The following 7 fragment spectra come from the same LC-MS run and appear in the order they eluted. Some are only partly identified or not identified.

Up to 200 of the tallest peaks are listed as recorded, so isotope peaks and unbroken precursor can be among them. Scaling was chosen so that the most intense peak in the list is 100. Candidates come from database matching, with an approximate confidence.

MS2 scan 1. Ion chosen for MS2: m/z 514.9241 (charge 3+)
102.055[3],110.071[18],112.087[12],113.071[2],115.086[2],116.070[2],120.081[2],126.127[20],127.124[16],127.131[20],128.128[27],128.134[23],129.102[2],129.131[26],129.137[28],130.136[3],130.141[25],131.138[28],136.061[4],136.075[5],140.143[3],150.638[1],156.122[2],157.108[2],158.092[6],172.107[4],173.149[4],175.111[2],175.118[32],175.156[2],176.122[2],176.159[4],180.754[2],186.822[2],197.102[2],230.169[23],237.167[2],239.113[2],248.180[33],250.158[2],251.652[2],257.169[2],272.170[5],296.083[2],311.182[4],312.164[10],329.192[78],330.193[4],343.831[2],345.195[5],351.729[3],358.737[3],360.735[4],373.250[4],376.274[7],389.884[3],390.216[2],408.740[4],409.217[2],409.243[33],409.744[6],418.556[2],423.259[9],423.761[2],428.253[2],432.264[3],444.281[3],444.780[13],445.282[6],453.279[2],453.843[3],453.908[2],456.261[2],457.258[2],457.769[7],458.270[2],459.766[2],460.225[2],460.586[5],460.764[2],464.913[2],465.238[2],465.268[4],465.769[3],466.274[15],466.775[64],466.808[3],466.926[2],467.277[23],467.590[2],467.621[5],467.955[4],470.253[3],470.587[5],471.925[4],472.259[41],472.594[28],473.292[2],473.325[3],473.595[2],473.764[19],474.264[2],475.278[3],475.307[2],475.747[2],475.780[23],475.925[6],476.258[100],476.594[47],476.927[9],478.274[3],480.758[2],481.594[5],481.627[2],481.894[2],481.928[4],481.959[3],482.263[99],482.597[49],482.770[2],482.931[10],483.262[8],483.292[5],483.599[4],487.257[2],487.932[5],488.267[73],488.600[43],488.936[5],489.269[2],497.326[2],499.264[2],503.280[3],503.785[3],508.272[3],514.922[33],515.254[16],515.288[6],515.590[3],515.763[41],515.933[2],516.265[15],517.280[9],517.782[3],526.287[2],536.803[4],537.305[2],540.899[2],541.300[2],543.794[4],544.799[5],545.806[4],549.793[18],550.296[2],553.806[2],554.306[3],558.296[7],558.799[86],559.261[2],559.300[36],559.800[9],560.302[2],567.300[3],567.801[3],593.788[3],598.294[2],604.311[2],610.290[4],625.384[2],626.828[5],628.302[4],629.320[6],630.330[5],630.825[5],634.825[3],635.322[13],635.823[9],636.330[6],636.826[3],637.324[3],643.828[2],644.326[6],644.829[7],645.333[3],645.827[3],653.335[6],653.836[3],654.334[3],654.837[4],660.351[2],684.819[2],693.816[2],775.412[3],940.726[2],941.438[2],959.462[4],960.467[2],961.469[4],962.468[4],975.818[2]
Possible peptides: {"(tmt)-DK(tmt)DEST(ph)PGR": "tentative", "(tmt)-DK(tmt)DES(ph)TPGR": "doubtful"}
Peaks accounted for (best match): 102.06: imm E | 112.09: imm R-17 | 126.13: reporter | 127.12: reporter | 127.13: reporter | 128.13: reporter | 128.13: reporter | 129.13: reporter | 129.14: reporter | 130.14: reporter | 130.14: reporter | 131.14: reporter | 157.11: y1-18 | 158.09: y1-17 | 175.12: y1 | 176.12: y1 iso1 | 230.17: tag ion | 311.18: y3-18 | 312.16: y3-17 | 329.19: y3 | 330.19: y3 iso1 | 345.20: b1 | 351.73: b2^2 | 409.24: b3^2 | 409.74: b3^2 iso1 | 473.76: b4^2 | 474.26: b4^2 iso1 | 482.26: precursor-98^3 | 482.60: precursor-98^3 iso1 | 482.93: precursor-98^3 iso2 | 483.26: precursor-98^3 iso3 | 499.26: y5-98 | 508.27: b5-18^2 | 514.92: precursor^3 | 515.25: precursor^3 iso1 | 515.59: precursor^3 iso2 | 517.28: b5^2 | 517.78: b5^2 iso1 | 558.80: b6-98^2 | 559.30: b6-98^2 iso1 | 559.80: b6-98^2 iso2 | 560.30: b6-98^2 iso3 | 628.30: y6-98 | 684.82: b8^2

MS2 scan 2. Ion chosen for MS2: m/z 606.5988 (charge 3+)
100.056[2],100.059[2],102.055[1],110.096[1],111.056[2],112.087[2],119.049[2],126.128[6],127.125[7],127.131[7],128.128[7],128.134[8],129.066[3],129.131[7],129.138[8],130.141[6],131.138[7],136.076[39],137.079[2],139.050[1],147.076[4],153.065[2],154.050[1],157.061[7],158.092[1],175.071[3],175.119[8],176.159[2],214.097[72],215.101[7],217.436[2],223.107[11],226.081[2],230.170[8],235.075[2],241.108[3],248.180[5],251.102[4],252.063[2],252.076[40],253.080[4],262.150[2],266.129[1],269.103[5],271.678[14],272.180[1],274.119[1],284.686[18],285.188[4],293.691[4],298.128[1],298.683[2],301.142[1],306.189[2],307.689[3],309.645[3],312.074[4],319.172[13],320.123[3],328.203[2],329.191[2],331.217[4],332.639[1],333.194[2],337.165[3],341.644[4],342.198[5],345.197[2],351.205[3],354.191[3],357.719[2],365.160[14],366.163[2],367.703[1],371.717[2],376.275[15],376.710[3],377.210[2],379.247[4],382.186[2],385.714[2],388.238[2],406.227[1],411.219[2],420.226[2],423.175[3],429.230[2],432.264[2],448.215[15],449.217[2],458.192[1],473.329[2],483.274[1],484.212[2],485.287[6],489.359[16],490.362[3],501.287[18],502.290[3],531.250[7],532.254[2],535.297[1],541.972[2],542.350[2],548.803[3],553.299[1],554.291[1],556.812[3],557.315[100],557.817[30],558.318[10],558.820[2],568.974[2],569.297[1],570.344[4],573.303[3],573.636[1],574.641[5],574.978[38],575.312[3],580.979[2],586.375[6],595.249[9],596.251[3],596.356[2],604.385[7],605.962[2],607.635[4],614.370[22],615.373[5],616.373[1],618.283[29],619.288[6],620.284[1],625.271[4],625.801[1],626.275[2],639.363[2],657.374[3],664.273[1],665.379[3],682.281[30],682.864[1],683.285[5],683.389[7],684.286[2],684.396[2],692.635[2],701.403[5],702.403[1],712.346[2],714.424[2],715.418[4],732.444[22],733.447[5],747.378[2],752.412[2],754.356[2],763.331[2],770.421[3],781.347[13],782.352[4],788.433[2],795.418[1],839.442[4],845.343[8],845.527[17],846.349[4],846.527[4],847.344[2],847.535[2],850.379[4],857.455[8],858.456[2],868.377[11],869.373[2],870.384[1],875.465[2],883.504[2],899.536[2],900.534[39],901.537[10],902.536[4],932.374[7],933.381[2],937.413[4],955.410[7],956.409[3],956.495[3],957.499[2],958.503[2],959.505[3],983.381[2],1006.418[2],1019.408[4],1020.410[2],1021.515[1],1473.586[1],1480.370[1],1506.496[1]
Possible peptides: {"(tmt)-TTS(ph)LSSSYSM(ox)EGSR": "fairly confident"}
Explained intensity: 34% | Bond coverage: 12 of 13 | Protein: Protein NDRG2 (ndrg2, Q5PR98)
Peaks accounted for: 102.06: imm E | 112.09: imm R-17 | 126.13: reporter | 127.13: reporter | 127.13: reporter | 128.13: reporter | 128.13: reporter | 129.13: reporter | 129.14: reporter | 130.14: reporter | 131.14: reporter | 136.08: imm Y | 137.08: imm Y iso1 | 158.09: y1-17 | 175.12: y1 | 230.17: tag ion | 262.15: y2 | 266.13: y5-64^2 | 298.13: y5^2 | 309.65: y6-64^2 | 319.17: y3 | 331.22: b1 | 332.64: y6-18^2 | 341.64: y6^2 | 423.18: y7^2 | 432.26: b2 | 448.22: y4 | 449.22: y4 iso1 | 501.29: b3-98 | 502.29: b3-98 iso1 | 531.25: y5-64 | 532.25: y5-64 iso1 | 595.25: y5 | 596.25: y5 iso1 | 614.37: b4-98 | 615.37: b4-98 iso1 | 616.37: b4-98 iso2 | 618.28: y6-64 | 619.29: y6-64 iso1 | 664.27: y6-18 | 682.28: y6 | 683.29: y6 iso1 | 684.29: y6 iso2 | 701.40: b5-98 | 702.40: b5-98 iso1 | 712.35: b4 | 781.35: y7-64 | 782.35: y7-64 iso1 | 788.43: b6-98 | 845.34: y7 | 846.35: y7 iso1 | 868.38: y8-64 | 869.37: y8-64 iso1 | 870.38: y8-64 iso2 | 875.47: b7-98 | 932.37: y8 | 933.38: y8 iso1 | 955.41: y9-64 | 956.41: y9-64 iso1 | 1019.41: y9 | 1020.41: y9 iso1

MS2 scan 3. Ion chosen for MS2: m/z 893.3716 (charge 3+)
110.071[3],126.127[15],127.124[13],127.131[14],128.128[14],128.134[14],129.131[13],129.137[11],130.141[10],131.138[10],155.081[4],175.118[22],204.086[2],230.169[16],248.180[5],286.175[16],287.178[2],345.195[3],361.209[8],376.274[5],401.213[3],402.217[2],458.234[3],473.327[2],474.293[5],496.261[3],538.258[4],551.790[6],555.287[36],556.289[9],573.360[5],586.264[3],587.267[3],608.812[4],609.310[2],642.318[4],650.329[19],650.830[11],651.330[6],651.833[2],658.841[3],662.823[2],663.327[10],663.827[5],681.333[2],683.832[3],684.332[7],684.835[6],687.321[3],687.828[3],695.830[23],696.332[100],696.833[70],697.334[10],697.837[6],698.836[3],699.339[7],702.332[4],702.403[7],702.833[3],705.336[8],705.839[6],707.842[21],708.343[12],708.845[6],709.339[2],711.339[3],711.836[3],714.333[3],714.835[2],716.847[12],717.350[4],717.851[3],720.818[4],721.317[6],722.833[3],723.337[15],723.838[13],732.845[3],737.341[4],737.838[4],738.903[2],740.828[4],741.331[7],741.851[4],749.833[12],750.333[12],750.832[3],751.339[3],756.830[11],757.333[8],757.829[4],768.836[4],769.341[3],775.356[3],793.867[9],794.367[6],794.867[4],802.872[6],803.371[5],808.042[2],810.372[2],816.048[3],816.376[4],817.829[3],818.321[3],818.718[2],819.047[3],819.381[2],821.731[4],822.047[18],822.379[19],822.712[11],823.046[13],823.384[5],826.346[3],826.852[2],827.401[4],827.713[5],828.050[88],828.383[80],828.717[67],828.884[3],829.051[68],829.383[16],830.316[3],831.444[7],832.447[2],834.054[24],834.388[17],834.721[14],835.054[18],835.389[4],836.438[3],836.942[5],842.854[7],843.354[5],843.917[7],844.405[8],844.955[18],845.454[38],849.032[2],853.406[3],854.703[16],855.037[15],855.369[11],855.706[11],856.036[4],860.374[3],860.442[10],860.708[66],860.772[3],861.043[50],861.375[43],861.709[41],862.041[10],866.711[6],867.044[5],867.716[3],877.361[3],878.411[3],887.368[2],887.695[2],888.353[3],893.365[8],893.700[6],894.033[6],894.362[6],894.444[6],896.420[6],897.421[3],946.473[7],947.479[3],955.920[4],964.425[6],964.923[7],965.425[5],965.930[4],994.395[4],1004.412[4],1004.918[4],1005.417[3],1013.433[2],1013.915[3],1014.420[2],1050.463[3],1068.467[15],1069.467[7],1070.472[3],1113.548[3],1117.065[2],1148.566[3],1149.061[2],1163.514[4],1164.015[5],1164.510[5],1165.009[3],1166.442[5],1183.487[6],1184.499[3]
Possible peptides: {"(tmt)-MLVEEDRNT(ph)DGDS(ph)QGSPGPER": "confident"}
Explained intensity: 36% | Bond coverage: 17 of 20 | Protein: Protein unc-93 homolog B1 (unc93b1, F1QYA8)
Peaks accounted for: 126.13: reporter | 127.12: reporter | 127.13: reporter | 128.13: reporter | 128.13: reporter | 129.13: reporter | 129.14: reporter | 130.14: reporter | 131.14: reporter | 175.12: y1 | 230.17: tag ion | 361.21: b1 | 401.21: y3 | 458.23: y4 | 474.29: b2 | 538.26: y5-17 | 551.79: b7^2 | 555.29: y5 | 556.29: y5 iso1 | 573.36: b3 | 608.81: b8^2 | 609.31: b8^2 iso1 | 642.32: y6 | 650.33: b9-98^2 | 650.83: b9-98^2 iso1 | 651.33: b9-98^2 iso2 | 651.83: b9-98^2 iso3 | 681.33: y7-18 | 699.34: y7 | 702.40: b4 | 707.84: b10-98^2 | 708.34: b10-98^2 iso1 | 708.85: b10-98^2 iso2 | 756.83: b10^2 | 757.33: b10^2 iso1 | 757.83: b10^2 iso2 | 793.87: b12-98^2 | 794.37: b12-98^2 iso1 | 794.87: b12-98^2 iso2 | 810.37: y8-17 | 817.83: y15-98^2 | 827.40: y8 | 831.44: b5 | 832.45: b5 iso1 | 842.85: b12^2 | 843.35: b12^2 iso1 | 860.71: precursor-98^3 | 861.04: precursor-98^3 iso1 | 861.38: precursor-98^3 iso2 | 861.71: precursor-98^3 iso3 | 877.36: b13-98^2 | 887.37: precursor-18^3 | 887.70: precursor-18^3 iso1 | 893.37: precursor^3 | 893.70: precursor^3 iso1 | 894.03: precursor^3 iso2 | 894.36: precursor^3 iso3 | 896.42: y9-98 | 897.42: y9-98 iso1 | 946.47: b6 | 947.48: b6 iso1 | 994.40: y9 | 1068.47: y11-98 | 1069.47: y11-98 iso1 | 1070.47: y11-98 iso2 | 1166.44: y11 | 1183.49: y12-98 | 1184.50: y12-98 iso1

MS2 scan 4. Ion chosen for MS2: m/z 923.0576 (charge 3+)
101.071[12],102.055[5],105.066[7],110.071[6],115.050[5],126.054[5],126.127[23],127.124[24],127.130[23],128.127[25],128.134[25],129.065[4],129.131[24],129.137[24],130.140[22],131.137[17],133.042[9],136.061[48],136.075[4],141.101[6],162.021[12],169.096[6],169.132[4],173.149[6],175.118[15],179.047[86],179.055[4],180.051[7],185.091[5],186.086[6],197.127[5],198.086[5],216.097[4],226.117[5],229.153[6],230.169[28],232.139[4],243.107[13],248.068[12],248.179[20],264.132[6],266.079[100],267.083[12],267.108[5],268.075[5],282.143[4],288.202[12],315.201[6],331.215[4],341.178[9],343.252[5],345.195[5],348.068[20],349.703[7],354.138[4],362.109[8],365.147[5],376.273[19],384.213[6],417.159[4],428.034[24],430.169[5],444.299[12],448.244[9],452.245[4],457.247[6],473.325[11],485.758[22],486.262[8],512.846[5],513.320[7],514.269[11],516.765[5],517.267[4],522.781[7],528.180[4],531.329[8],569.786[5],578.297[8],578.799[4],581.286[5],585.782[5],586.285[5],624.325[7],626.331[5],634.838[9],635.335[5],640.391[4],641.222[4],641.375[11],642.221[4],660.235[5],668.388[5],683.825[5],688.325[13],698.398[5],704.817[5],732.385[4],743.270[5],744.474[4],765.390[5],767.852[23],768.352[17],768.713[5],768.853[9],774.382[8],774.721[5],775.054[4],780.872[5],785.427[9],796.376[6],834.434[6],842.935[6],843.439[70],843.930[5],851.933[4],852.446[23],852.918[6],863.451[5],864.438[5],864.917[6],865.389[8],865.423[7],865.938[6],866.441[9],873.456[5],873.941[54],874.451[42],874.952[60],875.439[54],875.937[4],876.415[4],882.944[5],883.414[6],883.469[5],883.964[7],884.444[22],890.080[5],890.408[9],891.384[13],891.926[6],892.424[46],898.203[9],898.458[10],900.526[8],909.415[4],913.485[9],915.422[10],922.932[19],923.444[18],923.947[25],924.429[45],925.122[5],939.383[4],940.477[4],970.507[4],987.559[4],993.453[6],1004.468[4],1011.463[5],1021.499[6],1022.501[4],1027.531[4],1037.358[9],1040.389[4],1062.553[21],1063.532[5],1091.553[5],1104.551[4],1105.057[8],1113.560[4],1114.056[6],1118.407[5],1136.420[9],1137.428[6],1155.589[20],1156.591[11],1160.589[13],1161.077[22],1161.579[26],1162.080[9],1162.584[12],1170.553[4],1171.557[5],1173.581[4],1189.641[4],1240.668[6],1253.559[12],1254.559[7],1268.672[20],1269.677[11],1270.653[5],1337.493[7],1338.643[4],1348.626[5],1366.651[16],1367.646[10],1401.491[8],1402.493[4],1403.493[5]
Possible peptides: {"(tmt)-TLS(ph)QGSQGGQLPPS(ph)PSNTM(ox)EVSC(cam)": "tentative", "(tmt)-TLSQGS(ph)QGGQLPPS(ph)PSNTM(ox)EVSC(cam)": "doubtful", "(tmt)-TLS(ph)QGSQGGQLPPSPS(ph)NTM(ox)EVSC(cam)": "doubtful"}
Peaks accounted for (best match): 101.07: imm Q | 102.06: imm E | 126.13: reporter | 127.12: reporter | 127.13: reporter | 128.13: reporter | 128.13: reporter | 129.13: reporter | 129.14: reporter | 130.14: reporter | 131.14: reporter | 133.04: imm C(cam) | 179.05: y1 | 180.05: y1 iso1 | 230.17: tag ion | 243.11: internal QGG | 248.07: y2-18 | 266.08: y2 | 267.08: y2 iso1 | 331.22: b1 | 362.11: internal PPS(ph) | 365.15: y3 | 444.30: b2 | 513.32: b3-98 | 641.22: y5 | 641.38: b4-98 | 660.24: internal PPS(ph)PSN | 698.40: b5-98 | 785.43: b6-98 | 796.38: b5 | 865.39: b6-18 | 883.41: b6 | 913.49: b7-98 | 970.51: b8-98 | 993.45: b7-18 | 1011.46: b7 | 1027.53: b9-98 | 1040.39: y9 | 1155.59: b10-98 | 1156.59: b10-98 iso1 | 1253.56: b10 | 1254.56: b10 iso1 | 1268.67: b11-98 | 1269.68: b11-98 iso1 | 1337.49: y12-64 | 1348.63: b11-18 | 1366.65: b11 | 1367.65: b11 iso1 | 1401.49: y12 | 1402.49: y12 iso1 | 1403.49: y12 iso2

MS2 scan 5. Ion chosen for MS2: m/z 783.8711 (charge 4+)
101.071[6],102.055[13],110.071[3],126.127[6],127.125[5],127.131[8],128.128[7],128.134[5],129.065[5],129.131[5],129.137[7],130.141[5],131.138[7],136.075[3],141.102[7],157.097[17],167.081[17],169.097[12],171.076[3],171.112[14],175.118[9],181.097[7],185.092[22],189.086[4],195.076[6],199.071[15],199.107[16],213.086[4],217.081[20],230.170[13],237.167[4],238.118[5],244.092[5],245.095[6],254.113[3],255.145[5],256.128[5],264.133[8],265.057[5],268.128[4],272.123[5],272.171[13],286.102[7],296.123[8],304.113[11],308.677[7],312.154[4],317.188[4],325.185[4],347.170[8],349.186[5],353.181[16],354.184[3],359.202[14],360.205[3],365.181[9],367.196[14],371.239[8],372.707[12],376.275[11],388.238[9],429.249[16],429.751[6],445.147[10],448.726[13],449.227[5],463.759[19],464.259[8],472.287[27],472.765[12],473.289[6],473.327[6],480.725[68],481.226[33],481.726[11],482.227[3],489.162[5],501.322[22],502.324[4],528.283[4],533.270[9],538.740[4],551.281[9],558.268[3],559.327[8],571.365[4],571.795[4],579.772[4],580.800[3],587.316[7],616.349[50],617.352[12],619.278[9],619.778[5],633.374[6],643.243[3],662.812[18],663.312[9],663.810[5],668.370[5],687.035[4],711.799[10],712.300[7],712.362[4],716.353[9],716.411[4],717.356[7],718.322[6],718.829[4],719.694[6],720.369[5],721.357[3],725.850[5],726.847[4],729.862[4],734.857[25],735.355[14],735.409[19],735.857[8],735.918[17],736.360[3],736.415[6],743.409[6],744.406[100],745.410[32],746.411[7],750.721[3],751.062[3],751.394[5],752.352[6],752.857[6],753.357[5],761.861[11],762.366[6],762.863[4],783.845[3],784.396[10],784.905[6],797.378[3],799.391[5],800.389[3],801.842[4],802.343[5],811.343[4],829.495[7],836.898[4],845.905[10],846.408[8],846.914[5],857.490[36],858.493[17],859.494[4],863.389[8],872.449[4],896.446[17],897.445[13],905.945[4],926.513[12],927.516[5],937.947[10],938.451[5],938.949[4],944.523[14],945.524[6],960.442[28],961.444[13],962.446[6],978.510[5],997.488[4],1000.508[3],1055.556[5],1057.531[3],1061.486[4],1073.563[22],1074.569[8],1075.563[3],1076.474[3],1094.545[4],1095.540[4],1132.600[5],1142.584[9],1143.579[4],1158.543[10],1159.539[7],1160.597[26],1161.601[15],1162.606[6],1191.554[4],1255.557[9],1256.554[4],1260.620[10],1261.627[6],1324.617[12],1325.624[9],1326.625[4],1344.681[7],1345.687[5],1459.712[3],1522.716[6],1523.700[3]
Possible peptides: {"(tmt)-GTLDQLSESPSPAPTPS(ph)PTPM(ox)EDISPR": "fairly confident"}
Explained intensity: 72% | Bond coverage: 20 of 26 | Protein: Protein scribble homolog (scrib, Q4H4B6)
Peaks accounted for: 101.07: imm Q | 102.06: imm E | 126.13: reporter | 127.13: reporter | 127.13: reporter | 128.13: reporter | 128.13: reporter | 129.13: reporter | 129.14: reporter | 130.14: reporter | 131.14: reporter | 141.10: internal PA-28 | 157.10: internal SP-28 | 167.08: internal SP-18 | 169.10: internal PA | 171.11: internal PT-28 | 175.12: y1 | 181.10: internal PT-18 | 185.09: internal SP | 189.09: internal SE-28 | 199.07: internal SE-18 | 199.11: internal PT | 217.08: internal SE | 230.17: tag ion | 238.12: internal SPA-18 | 244.09: internal DQ | 245.10: internal PM(ox) | 254.11: internal SPS-18 | 255.15: y2-17 | 256.13: internal SPA | 265.06: internal PS(ph) | 272.12: internal SPS | 272.17: y2 | 286.10: internal SES-18 | 304.11: internal SES | 353.18: internal PSPA | 354.18: internal PSPA iso1 | 359.20: y3 | 360.21: y3 iso1 | 367.20: internal PAPT | 388.24: b2 | 448.73: y8-64^2 | 449.23: y8-64^2 iso1 | 472.29: y4 | 473.29: y4 iso1 | 473.33: a3 | 480.73: y8^2 | 481.23: y8^2 iso1 | 481.73: y8^2 iso2 | 482.23: y8^2 iso3 | 489.16: internal PM(ox)ED | 501.32: b3 | 502.32: b3 iso1 | 551.28: internal PSPAPT | 579.77: y10^2 | 587.32: y5 | 616.35: b4 | 617.35: b4 iso1 | 662.81: y12-98^2 | 663.31: y12-98^2 iso1 | 663.81: y12-98^2 iso2 | 711.80: y12^2 | 712.30: y12^2 iso1 | 716.35: y6 | 716.41: a5 | 717.36: y6 iso1 | 744.41: b5 | 745.41: b5 iso1 | 746.41: b5 iso2 | 761.86: y14-98^2 | 762.37: y14-98^2 iso1 | 762.86: y14-98^2 iso2 | 797.38: y15-98^2 | 799.39: y7-64 | 800.39: y7-64 iso1 | 801.84: y14-18^2 | 802.34: y14-17^2 | 829.50: a6 | 845.91: y16-98^2 | 846.41: y16-98^2 iso1 | 846.91: y16-98^2 iso2 | 857.49: b6 | 858.49: b6 iso1 | 859.49: b6 iso2 | 863.39: y7 | 896.45: y8-64 | 897.45: y8-64 iso1 | 926.51: b7-18 | 927.52: b7-18 iso1 | 937.95: y18-98^2 | 938.45: y18-98^2 iso1 | 938.95: y18-98^2 iso2 | 944.52: b7 | 945.52: b7 iso1 | 960.44: y8 | 961.44: y8 iso1 | 962.45: y8 iso2 | 997.49: y9-64 | 1055.56: b8-18 | 1061.49: y9 | 1073.56: b8 | 1074.57: b8 iso1 | 1075.56: b8 iso2 | 1094.55: y10-64 | 1095.54: y10-64 iso1 | 1132.60: a9 | 1142.58: b9-18 | 1143.58: b9-18 iso1 | 1158.54: y10 | 1159.54: y10 iso1 | 1160.60: b9 | 1161.60: b9 iso1 | 1162.61: b9 iso2 | 1324.62: y12-98 | 1325.62: y12-98 iso1 | 1326.63: y12-98 iso2 | 1344.68: b11 | 1345.69: b11 iso1 | 1522.72: y14-98

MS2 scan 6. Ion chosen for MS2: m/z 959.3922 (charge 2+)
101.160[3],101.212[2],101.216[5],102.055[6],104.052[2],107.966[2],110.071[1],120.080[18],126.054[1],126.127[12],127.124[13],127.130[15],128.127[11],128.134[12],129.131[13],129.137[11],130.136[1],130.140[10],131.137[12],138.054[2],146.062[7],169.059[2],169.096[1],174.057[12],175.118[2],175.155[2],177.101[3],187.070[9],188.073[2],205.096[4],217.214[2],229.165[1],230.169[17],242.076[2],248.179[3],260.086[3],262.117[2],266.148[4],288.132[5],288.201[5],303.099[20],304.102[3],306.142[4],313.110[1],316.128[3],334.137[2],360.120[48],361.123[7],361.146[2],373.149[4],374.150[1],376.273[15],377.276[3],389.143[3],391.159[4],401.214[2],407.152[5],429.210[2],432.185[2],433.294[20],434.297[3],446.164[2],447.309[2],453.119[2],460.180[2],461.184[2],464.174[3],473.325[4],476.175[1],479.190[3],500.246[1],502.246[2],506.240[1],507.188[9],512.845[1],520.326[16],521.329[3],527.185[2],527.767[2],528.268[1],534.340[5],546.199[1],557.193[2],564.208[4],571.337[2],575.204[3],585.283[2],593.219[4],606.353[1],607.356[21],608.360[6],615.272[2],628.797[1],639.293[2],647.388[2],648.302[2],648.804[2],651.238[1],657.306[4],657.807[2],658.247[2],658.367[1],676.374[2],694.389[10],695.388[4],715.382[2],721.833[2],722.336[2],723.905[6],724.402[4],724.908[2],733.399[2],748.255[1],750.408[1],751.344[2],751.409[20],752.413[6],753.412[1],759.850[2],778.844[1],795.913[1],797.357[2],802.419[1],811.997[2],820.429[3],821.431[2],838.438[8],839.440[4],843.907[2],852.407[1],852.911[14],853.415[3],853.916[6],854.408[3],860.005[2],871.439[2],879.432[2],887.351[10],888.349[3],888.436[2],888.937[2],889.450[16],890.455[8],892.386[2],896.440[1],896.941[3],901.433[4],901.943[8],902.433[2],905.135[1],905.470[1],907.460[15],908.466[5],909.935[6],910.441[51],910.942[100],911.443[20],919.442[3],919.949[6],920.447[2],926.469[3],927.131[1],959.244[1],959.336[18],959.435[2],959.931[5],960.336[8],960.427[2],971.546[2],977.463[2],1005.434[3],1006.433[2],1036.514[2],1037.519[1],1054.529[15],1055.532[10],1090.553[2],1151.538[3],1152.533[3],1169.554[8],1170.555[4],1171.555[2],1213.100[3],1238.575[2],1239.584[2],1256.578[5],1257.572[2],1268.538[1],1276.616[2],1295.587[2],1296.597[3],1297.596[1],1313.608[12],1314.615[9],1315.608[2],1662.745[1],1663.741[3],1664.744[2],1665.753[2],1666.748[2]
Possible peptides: {"(ac)-MEGFGSDFS(ph)SGSSSGK(tmt)": "fairly confident"}
Explained intensity: 52% | Bond coverage: 14 of 15 | Protein: Mitochondrial import inner membrane translocase subunit Tim13 (timm13, Q6DGJ3)
Peaks accounted for: 102.06: imm E | 104.05: imm M | 120.08: imm F | 126.13: reporter | 127.12: reporter | 127.13: reporter | 128.13: reporter | 128.13: reporter | 129.13: reporter | 129.14: reporter | 130.14: reporter | 130.14: reporter | 131.14: reporter | 146.06: a1 | 169.06: internal EG-18 | 174.06: b1 | 177.10: internal GF-28 | 187.07: internal EG | 188.07: internal EG iso1 | 205.10: internal GF | 230.17: tag ion | 242.08: internal GSD-18 | 260.09: internal GSD | 262.12: internal GFG | 303.10: b2 | 304.10: b2 iso1 | 316.13: internal EGF-18 | 334.14: internal EGF | 360.12: b3 | 361.12: b3 iso1 | 376.27: y1 | 377.28: y1 iso1 | 391.16: internal EGFG | 407.15: internal FGSD | 433.29: y2 | 434.30: y2 iso1 | 479.19: a4 | 507.19: b4 | 520.33: y3 | 521.33: y3 iso1 | 527.77: y9-98^2 | 528.27: y9-98^2 iso1 | 546.20: b5-18 | 564.21: b5 | 585.28: y10-98^2 | 607.36: y4 | 608.36: y4 iso1 | 628.80: y11-98^2 | 651.24: b6 | 657.31: y12-98^2 | 657.81: y12-98^2 iso1 | 676.37: y5-18 | 694.39: y5 | 695.39: y5 iso1 | 733.40: y6-18 | 748.26: b7-18 | 751.41: y6 | 752.41: y6 iso1 | 753.41: y6 iso2 | 820.43: y7-18 | 821.43: y7-18 iso1 | 838.44: y7 | 839.44: y7 iso1 | 907.46: y8-98 | 908.47: y8-98 iso1 | 1005.43: y8 | 1006.43: y8 iso1 | 1054.53: y9-98 | 1055.53: y9-98 iso1 | 1169.55: y10-98 | 1170.56: y10-98 iso1 | 1171.56: y10-98 iso2 | 1256.58: y11-98 | 1257.57: y11-98 iso1 | 1313.61: y12-98 | 1314.62: y12-98 iso1 | 1315.61: y12-98 iso2

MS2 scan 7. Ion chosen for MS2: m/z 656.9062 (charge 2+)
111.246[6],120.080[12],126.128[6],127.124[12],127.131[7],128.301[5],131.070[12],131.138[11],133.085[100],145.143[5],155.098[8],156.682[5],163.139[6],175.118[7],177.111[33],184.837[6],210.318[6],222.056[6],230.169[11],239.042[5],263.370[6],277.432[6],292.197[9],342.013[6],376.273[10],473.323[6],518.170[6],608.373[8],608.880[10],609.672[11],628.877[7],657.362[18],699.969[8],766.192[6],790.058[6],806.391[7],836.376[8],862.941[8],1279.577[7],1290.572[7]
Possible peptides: unassigned

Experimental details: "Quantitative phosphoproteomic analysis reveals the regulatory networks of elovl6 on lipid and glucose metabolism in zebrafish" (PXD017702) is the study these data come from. Sample source (organism): Danio rerio. Experimental condition: material: liver; extract: IMAC phosphopeptide enrichment; tmt mix: wild type and elovl6 knockout livers. Protease for the digest: trypsin. Fragment spectra were generated by HCD and measured on Q Exactive Plus.